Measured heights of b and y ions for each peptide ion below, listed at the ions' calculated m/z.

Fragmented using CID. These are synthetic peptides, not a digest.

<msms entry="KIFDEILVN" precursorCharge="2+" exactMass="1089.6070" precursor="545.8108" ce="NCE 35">
<peakList>
  <p mz="232.129" ab="13" assignment="y2"/>
  <p mz="345.213" ab="12" assignment="y3"/>
  <p mz="389.255" ab="4" assignment="b3"/>
  <p mz="430.250" ab="7" assignment="b7(2+)"/>
  <p mz="458.297" ab="9" assignment="y4"/>
  <p mz="479.784" ab="27" assignment="b8(2+)"/>
  <p mz="504.282" ab="5" assignment="b4"/>
  <p mz="587.340" ab="2" assignment="y5"/>
  <p mz="633.324" ab="11" assignment="b5"/>
  <p mz="702.367" ab="2" assignment="y6"/>
  <p mz="746.408" ab="17" assignment="b6"/>
  <p mz="849.435" ab="3" assignment="y7"/>
  <p mz="859.492" ab="28" assignment="b7"/>
  <p mz="958.561" ab="100" assignment="b8"/>
</peakList>
</msms>

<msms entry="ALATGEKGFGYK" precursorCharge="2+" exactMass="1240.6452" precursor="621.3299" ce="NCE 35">
<peakList>
  <p mz="185.128" ab="5" assignment="b2"/>
  <p mz="256.166" ab="5" assignment="b3"/>
  <p mz="310.176" ab="4" assignment="y2"/>
  <p mz="357.213" ab="4" assignment="b4"/>
  <p mz="367.198" ab="6" assignment="y3"/>
  <p mz="414.235" ab="1" assignment="b5"/>
  <p mz="438.235" ab="4" assignment="b9(2+)"/>
  <p mz="443.227" ab="9" assignment="y8(2+)"/>
  <p mz="466.745" ab="1" assignment="b10(2+)"/>
  <p mz="493.751" ab="47" assignment="y9(2+)"/>
  <p mz="514.266" ab="11" assignment="y4"/>
  <p mz="529.269" ab="100" assignment="y10(2+)"/>
  <p mz="543.277" ab="9" assignment="b6"/>
  <p mz="548.277" ab="52" assignment="b11(2+)"/>
  <p mz="571.287" ab="33" assignment="y5"/>
  <p mz="585.811" ab="41" assignment="y11(2+)"/>
  <p mz="671.372" ab="9" assignment="b7"/>
  <p mz="699.382" ab="23" assignment="y6"/>
  <p mz="728.394" ab="11" assignment="b8"/>
  <p mz="828.425" ab="15" assignment="y7"/>
  <p mz="875.462" ab="21" assignment="b9"/>
  <p mz="885.446" ab="51" assignment="y8"/>
  <p mz="932.484" ab="5" assignment="b10"/>
  <p mz="986.494" ab="36" assignment="y9"/>
  <p mz="1057.531" ab="42" assignment="y10"/>
  <p mz="1095.547" ab="16" assignment="b11"/>
</peakList>
</msms>

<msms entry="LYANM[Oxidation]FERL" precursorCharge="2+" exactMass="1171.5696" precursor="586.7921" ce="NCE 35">
<peakList>
  <p mz="277.155" ab="33" assignment="b2"/>
  <p mz="288.203" ab="21" assignment="y2"/>
  <p mz="348.192" ab="12" assignment="b3"/>
  <p mz="356.178" ab="4" assignment="y5(2+)"/>
  <p mz="413.200" ab="8" assignment="y6(2+)"/>
  <p mz="417.246" ab="16" assignment="y3"/>
  <p mz="448.718" ab="21" assignment="y7(2+)"/>
  <p mz="462.235" ab="6" assignment="b4"/>
  <p mz="521.245" ab="66" assignment="b8(2+)"/>
  <p mz="530.250" ab="32" assignment="y8(2+)"/>
  <p mz="564.314" ab="37" assignment="y4"/>
  <p mz="609.270" ab="5" assignment="b5"/>
  <p mz="711.349" ab="14" assignment="y5"/>
  <p mz="756.339" ab="3" assignment="b6"/>
  <p mz="825.392" ab="37" assignment="y6"/>
  <p mz="885.381" ab="8" assignment="b7"/>
  <p mz="896.429" ab="100" assignment="y7"/>
  <p mz="1041.482" ab="2" assignment="b8"/>
  <p mz="1059.493" ab="3" assignment="y8"/>
</peakList>
</msms>

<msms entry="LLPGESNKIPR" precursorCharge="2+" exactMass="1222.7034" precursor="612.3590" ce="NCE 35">
<peakList>
  <p mz="227.175" ab="1" assignment="b2"/>
  <p mz="272.172" ab="4" assignment="y2"/>
  <p mz="385.256" ab="2" assignment="y3"/>
  <p mz="450.749" ab="2" assignment="y8(2+)"/>
  <p mz="499.275" ab="100" assignment="y9(2+)"/>
  <p mz="555.817" ab="4" assignment="y10(2+)"/>
  <p mz="714.426" ab="3" assignment="y6"/>
  <p mz="900.490" ab="2" assignment="y8"/>
  <p mz="952.546" ab="2" assignment="b9"/>
  <p mz="997.543" ab="12" assignment="y9"/>
</peakList>
</msms>

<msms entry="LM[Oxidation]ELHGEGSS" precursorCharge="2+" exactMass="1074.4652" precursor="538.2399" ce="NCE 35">
<peakList>
  <p mz="193.082" ab="14" assignment="y2"/>
  <p mz="250.103" ab="6" assignment="y3"/>
  <p mz="261.127" ab="16" assignment="b2"/>
  <p mz="349.171" ab="4" assignment="b6(2+)"/>
  <p mz="390.169" ab="16" assignment="b3"/>
  <p mz="408.180" ab="6" assignment="y8(2+)"/>
  <p mz="413.692" ab="12" assignment="b7(2+)"/>
  <p mz="436.167" ab="18" assignment="y5"/>
  <p mz="442.203" ab="24" assignment="b8(2+)"/>
  <p mz="481.698" ab="10" assignment="y9(2+)"/>
  <p mz="485.719" ab="100" assignment="b9(2+)"/>
  <p mz="503.253" ab="12" assignment="b4"/>
  <p mz="573.226" ab="18" assignment="y6"/>
  <p mz="640.312" ab="27" assignment="b5"/>
  <p mz="686.310" ab="16" assignment="y7"/>
  <p mz="697.334" ab="6" assignment="b6"/>
  <p mz="815.353" ab="84" assignment="y8"/>
  <p mz="826.376" ab="43" assignment="b7"/>
  <p mz="883.398" ab="47" assignment="b8"/>
  <p mz="962.388" ab="8" assignment="y9"/>
  <p mz="970.430" ab="16" assignment="b9"/>
</peakList>
</msms>

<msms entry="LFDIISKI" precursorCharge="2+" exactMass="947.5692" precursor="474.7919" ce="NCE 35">
<peakList>
  <p mz="260.197" ab="8" assignment="y2"/>
  <p mz="261.160" ab="37" assignment="b2"/>
  <p mz="347.229" ab="21" assignment="y3"/>
  <p mz="376.187" ab="24" assignment="b3"/>
  <p mz="409.245" ab="34" assignment="b7(2+)"/>
  <p mz="418.250" ab="6" assignment="y7(2+)"/>
  <p mz="460.313" ab="40" assignment="y4"/>
  <p mz="489.271" ab="19" assignment="b4"/>
  <p mz="573.397" ab="16" assignment="y5"/>
  <p mz="602.355" ab="23" assignment="b5"/>
  <p mz="688.424" ab="100" assignment="y6"/>
  <p mz="689.387" ab="45" assignment="b6"/>
  <p mz="817.482" ab="49" assignment="b7"/>
  <p mz="835.492" ab="5" assignment="y7"/>
</peakList>
</msms>

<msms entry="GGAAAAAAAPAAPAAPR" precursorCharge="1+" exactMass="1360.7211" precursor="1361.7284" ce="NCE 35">
<peakList>
  <p mz="399.199" ab="6" assignment="b6"/>
  <p mz="414.246" ab="1" assignment="y4"/>
  <p mz="470.236" ab="20" assignment="b7"/>
  <p mz="511.299" ab="46" assignment="y5"/>
  <p mz="541.273" ab="37" assignment="b8"/>
  <p mz="582.336" ab="34" assignment="y6"/>
  <p mz="612.310" ab="35" assignment="b9"/>
  <p mz="653.373" ab="6" assignment="y7"/>
  <p mz="709.363" ab="32" assignment="b10"/>
  <p mz="750.426" ab="100" assignment="y8"/>
  <p mz="780.400" ab="45" assignment="b11"/>
  <p mz="821.463" ab="50" assignment="y9"/>
  <p mz="851.437" ab="41" assignment="b12"/>
  <p mz="892.500" ab="39" assignment="y10"/>
  <p mz="948.490" ab="8" assignment="b13"/>
  <p mz="963.537" ab="41" assignment="y11"/>
  <p mz="1019.527" ab="14" assignment="b14"/>
  <p mz="1034.574" ab="48" assignment="y12"/>
  <p mz="1090.564" ab="18" assignment="b15"/>
  <p mz="1105.611" ab="46" assignment="y13"/>
  <p mz="1176.648" ab="40" assignment="y14"/>
  <p mz="1187.617" ab="3" assignment="b16"/>
  <p mz="1247.686" ab="61" assignment="y15"/>
  <p mz="1304.707" ab="10" assignment="y16"/>
</peakList>
</msms>

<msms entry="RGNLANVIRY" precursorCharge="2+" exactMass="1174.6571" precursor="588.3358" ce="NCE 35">
<peakList>
  <p mz="182.081" ab="6" assignment="y1"/>
  <p mz="313.672" ab="2" assignment="b6(2+)"/>
  <p mz="328.173" ab="4" assignment="b3"/>
  <p mz="338.182" ab="4" assignment="y2"/>
  <p mz="363.206" ab="8" assignment="b7(2+)"/>
  <p mz="368.211" ab="4" assignment="y6(2+)"/>
  <p mz="424.753" ab="9" assignment="y7(2+)"/>
  <p mz="441.257" ab="11" assignment="b4"/>
  <p mz="451.266" ab="4" assignment="y3"/>
  <p mz="497.799" ab="100" assignment="b9(2+)"/>
  <p mz="512.294" ab="9" assignment="b5"/>
  <p mz="550.335" ab="8" assignment="y4"/>
  <p mz="626.337" ab="21" assignment="b6"/>
  <p mz="664.378" ab="4" assignment="y5"/>
  <p mz="725.405" ab="34" assignment="b7"/>
  <p mz="735.415" ab="8" assignment="y6"/>
  <p mz="838.489" ab="34" assignment="b8"/>
  <p mz="848.499" ab="8" assignment="y7"/>
  <p mz="962.542" ab="4" assignment="y8"/>
  <p mz="994.590" ab="6" assignment="b9"/>
  <p mz="1019.563" ab="15" assignment="y9"/>
</peakList>
</msms>

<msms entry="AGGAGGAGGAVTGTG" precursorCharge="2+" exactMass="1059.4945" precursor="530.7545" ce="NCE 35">
<peakList>
  <p mz="177.087" ab="4" assignment="y2"/>
  <p mz="234.108" ab="10" assignment="y3"/>
  <p mz="257.124" ab="6" assignment="b4"/>
  <p mz="314.146" ab="4" assignment="b5"/>
  <p mz="335.156" ab="45" assignment="y4"/>
  <p mz="371.167" ab="4" assignment="b6"/>
  <p mz="434.225" ab="20" assignment="y5"/>
  <p mz="442.204" ab="18" assignment="b7"/>
  <p mz="499.226" ab="16" assignment="b8"/>
  <p mz="505.262" ab="6" assignment="y6"/>
  <p mz="556.247" ab="4" assignment="b9"/>
  <p mz="562.283" ab="6" assignment="y7"/>
  <p mz="619.305" ab="18" assignment="y8"/>
  <p mz="627.284" ab="22" assignment="b10"/>
  <p mz="690.342" ab="4" assignment="y9"/>
  <p mz="726.353" ab="100" assignment="b11"/>
  <p mz="747.363" ab="4" assignment="y10"/>
  <p mz="804.385" ab="10" assignment="y11"/>
  <p mz="827.401" ab="47" assignment="b12"/>
  <p mz="884.422" ab="16" assignment="b13"/>
</peakList>
</msms>

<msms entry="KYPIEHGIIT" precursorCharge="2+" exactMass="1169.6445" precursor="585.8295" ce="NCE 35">
<peakList>
  <p mz="233.150" ab="5" assignment="y2"/>
  <p mz="292.166" ab="5" assignment="b2"/>
  <p mz="384.706" ab="1" assignment="b6(2+)"/>
  <p mz="413.216" ab="4" assignment="b7(2+)"/>
  <p mz="440.250" ab="2" assignment="y8(2+)"/>
  <p mz="469.758" ab="31" assignment="b8(2+)"/>
  <p mz="502.302" ab="2" assignment="b4"/>
  <p mz="521.782" ab="4" assignment="y9(2+)"/>
  <p mz="526.300" ab="100" assignment="b9(2+)"/>
  <p mz="540.314" ab="5" assignment="y5"/>
  <p mz="631.345" ab="1" assignment="b5"/>
  <p mz="669.357" ab="2" assignment="y6"/>
  <p mz="768.404" ab="4" assignment="b6"/>
  <p mz="825.425" ab="2" assignment="b7"/>
  <p mz="879.493" ab="22" assignment="y8"/>
  <p mz="938.509" ab="15" assignment="b8"/>
  <p mz="1042.557" ab="8" assignment="y9"/>
  <p mz="1051.594" ab="1" assignment="b9"/>
</peakList>
</msms>

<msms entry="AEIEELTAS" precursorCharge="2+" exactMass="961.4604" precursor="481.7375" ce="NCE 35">
<peakList>
  <p mz="177.087" ab="5" assignment="y2"/>
  <p mz="201.087" ab="8" assignment="b2"/>
  <p mz="278.135" ab="45" assignment="y3"/>
  <p mz="314.171" ab="5" assignment="b3"/>
  <p mz="391.219" ab="37" assignment="y4"/>
  <p mz="443.214" ab="17" assignment="b4"/>
  <p mz="520.261" ab="17" assignment="y5"/>
  <p mz="572.256" ab="39" assignment="b5"/>
  <p mz="649.304" ab="7" assignment="y6"/>
  <p mz="685.340" ab="100" assignment="b6"/>
  <p mz="762.388" ab="7" assignment="y7"/>
  <p mz="786.388" ab="15" assignment="b7"/>
  <p mz="857.425" ab="34" assignment="b8"/>
</peakList>
</msms>

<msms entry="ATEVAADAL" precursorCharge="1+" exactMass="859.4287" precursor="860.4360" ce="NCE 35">
<peakList>
  <p mz="401.203" ab="3" assignment="b4"/>
  <p mz="460.240" ab="4" assignment="y5"/>
  <p mz="472.240" ab="13" assignment="b5"/>
  <p mz="543.277" ab="15" assignment="b6"/>
  <p mz="559.309" ab="11" assignment="y6"/>
  <p mz="658.304" ab="35" assignment="b7"/>
  <p mz="688.351" ab="3" assignment="y7"/>
  <p mz="729.341" ab="100" assignment="b8"/>
</peakList>
</msms>

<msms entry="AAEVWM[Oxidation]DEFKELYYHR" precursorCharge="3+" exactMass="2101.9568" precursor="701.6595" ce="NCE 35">
<peakList>
  <p mz="272.124" ab="7" assignment="b3"/>
  <p mz="312.178" ab="2" assignment="y2"/>
  <p mz="319.656" ab="1" assignment="y4(2+)"/>
  <p mz="371.193" ab="5" assignment="b4"/>
  <p mz="376.198" ab="1" assignment="y5(2+)"/>
  <p mz="475.241" ab="8" assignment="y3"/>
  <p mz="504.767" ab="2" assignment="y7(2+)"/>
  <p mz="557.272" ab="2" assignment="b5"/>
  <p mz="578.301" ab="8" assignment="y8(2+)"/>
  <p mz="612.274" ab="2" assignment="b10(2+)"/>
  <p mz="638.305" ab="18" assignment="y4"/>
  <p mz="642.822" ab="3" assignment="y9(2+)"/>
  <p mz="676.795" ab="4" assignment="b11(2+)"/>
  <p mz="733.337" ab="2" assignment="b12(2+)"/>
  <p mz="751.389" ab="5" assignment="y5"/>
  <p mz="773.853" ab="18" assignment="y11(2+)"/>
  <p mz="866.893" ab="100" assignment="y12(2+)"/>
  <p mz="880.431" ab="4" assignment="y6"/>
  <p mz="916.427" ab="48" assignment="y13(2+)"/>
  <p mz="964.930" ab="3" assignment="b15(2+)"/>
  <p mz="980.949" ab="35" assignment="y14(2+)"/>
  <p mz="1016.467" ab="2" assignment="y15(2+)"/>
  <p mz="1095.445" ab="2" assignment="b9"/>
  <p mz="1352.583" ab="2" assignment="b11"/>
</peakList>
</msms>